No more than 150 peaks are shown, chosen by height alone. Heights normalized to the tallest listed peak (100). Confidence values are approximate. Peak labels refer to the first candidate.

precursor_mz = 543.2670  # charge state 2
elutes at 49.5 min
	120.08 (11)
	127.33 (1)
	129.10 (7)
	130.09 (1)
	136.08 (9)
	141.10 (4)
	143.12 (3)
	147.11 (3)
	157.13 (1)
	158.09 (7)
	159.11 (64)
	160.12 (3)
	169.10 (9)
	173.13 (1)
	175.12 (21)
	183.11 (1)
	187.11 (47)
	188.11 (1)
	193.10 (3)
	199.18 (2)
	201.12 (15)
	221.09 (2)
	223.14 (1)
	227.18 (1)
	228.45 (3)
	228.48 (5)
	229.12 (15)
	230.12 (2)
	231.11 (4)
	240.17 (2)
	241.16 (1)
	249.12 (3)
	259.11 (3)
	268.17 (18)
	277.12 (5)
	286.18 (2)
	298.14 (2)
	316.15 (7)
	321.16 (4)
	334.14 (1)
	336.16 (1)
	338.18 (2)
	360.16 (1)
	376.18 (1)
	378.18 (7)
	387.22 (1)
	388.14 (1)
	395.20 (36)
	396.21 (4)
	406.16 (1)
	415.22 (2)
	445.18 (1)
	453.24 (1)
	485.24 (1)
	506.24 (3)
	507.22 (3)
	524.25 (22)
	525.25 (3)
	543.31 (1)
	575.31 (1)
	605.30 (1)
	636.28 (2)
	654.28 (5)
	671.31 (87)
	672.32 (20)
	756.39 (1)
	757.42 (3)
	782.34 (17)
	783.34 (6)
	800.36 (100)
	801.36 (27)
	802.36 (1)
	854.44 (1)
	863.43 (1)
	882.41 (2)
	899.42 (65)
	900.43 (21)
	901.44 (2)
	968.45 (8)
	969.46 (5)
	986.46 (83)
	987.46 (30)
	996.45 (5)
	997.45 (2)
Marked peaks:
* 175.12 = y1
* 338.18 = y2
* 395.20 = y3
* 524.25 = y4
* 671.31 = y5
* 336.16 = y5^2+
* 800.36 = y6
* 899.42 = y7
* 986.46 = y8
* 187.11 = b2
* 286.18 = b3
* 415.22 = b4
* 158.09 = y1-NH3
* 321.16 = y2-NH3
* 378.18 = y3-NH3
* 506.24 = y4-H2O
* 507.22 = y4-NH3
* 654.28 = y5-NH3
* 782.34 = y6-H2O
* 783.34 = y6-NH3
* 968.45 = y8-H2O
* 169.10 = b2-H2O
* 268.17 = b3-H2O
* 159.11 = a2
* 387.22 = a4
* 193.10 = internal-GY-CO
* 201.12 = internal-VE-CO
* 221.09 = internal-GY
* 229.12 = internal-VE
* 249.12 = internal-EF-CO
* 259.11 = internal-EF-H2O
* 277.12 = internal-EF
* 298.14 = internal-SVE-H2O
* 316.15 = internal-SVE
* 334.14 = internal-FEG
* 120.08 = immonium F
* 136.08 = immonium Y
* 160.12 = a2 iso1
* 188.11 = b2 iso1
* 230.12 = internal-VE iso1
* 396.21 = y3 iso1
* 525.25 = y4 iso1
* 672.32 = y5 iso1
* 801.36 = y6 iso1
* 802.36 = y6 iso2
* 900.43 = y7 iso1
* 901.44 = y7 iso2
* 987.46 = y8 iso1
Possible sequences:
1) VSVEFEGYR, 0.99
Modifications: none
Elemental formula: C49H72N12O16
Mass error: +0.5 ppm
Backbone bonds with an ion: 8 of 8
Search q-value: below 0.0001

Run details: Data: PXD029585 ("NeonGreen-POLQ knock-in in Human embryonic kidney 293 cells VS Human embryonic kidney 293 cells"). Organism(s): Homo sapiens. Conditions of this sample: strain: HEK-293T; material: nuclear extract; extract: mNeonGreen-Trap immunoprecipitation. Protein cleavage by trypsin. The instrument in this experiment was Orbitrap Exploris 480; ions were fragmented by HCD.